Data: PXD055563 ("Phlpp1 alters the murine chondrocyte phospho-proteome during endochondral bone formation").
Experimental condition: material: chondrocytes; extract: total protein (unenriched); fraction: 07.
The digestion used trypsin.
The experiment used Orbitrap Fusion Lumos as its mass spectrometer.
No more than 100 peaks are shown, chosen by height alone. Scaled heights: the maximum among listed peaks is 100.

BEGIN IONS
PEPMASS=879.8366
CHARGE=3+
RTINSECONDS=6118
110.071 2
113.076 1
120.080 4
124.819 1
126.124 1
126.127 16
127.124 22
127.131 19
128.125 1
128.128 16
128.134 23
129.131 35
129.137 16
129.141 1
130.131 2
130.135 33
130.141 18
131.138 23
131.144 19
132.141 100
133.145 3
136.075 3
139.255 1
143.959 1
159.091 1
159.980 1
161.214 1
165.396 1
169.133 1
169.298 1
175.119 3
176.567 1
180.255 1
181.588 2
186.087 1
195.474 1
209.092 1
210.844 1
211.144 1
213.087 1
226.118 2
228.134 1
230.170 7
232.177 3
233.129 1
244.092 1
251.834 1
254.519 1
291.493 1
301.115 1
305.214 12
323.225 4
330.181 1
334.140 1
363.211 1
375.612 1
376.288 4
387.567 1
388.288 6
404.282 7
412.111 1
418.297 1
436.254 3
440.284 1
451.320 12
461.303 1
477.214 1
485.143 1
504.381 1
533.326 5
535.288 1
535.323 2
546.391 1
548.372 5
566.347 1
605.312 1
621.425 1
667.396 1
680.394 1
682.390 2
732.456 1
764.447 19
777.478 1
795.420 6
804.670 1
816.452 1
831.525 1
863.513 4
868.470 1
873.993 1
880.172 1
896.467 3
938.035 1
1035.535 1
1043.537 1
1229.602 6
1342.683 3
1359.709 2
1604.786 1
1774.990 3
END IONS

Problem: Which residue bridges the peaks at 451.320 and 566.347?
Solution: Gap of 115.027 observed, consistent with residue mass 115.027 for aspartate (D).

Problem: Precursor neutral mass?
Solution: 2636.488 Da, which is the difference m/z − 1.00728 multiplied by 3.

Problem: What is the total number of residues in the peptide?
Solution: 15 residues long.

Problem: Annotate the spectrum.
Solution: {"120.080": "imm. F", "126.124": "reporter", "126.127": "reporter", "127.124": "reporter", "127.131": "reporter", "128.125": "reporter", "128.128": "reporter", "128.134": "reporter", "129.131": "reporter", "129.137": "reporter", "129.141": "reporter", "130.131": "reporter", "130.135": "reporter", "130.141": "reporter", "131.138": "reporter", "131.144": "reporter", "132.141": "reporter", "133.145": "reporter", "305.214": "intact tag", "334.140": "internal FGE", "376.288": "a1", "404.282": "b1", "451.320": "y1", "533.326": "b2", "546.391": "internal LK(+304.21)", "566.347": "y2", "667.396": "y3", "680.394": "b3", "732.456": "internal GELK(+304.21)", "764.447": "y4", "795.420": "b4", "863.513": "y5", "868.470": "a5", "896.467": "b5", "1043.537": "b6", "1229.602": "b8", "1342.683": "b9", "1774.990": "b10"}

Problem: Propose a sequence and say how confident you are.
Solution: (+304.21)-VEFDTFGELK(+304.21)VPTDK(+304.21) - 99%

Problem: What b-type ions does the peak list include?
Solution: b1, b2, b3, b4, b5, b6, b8, b9 and b10.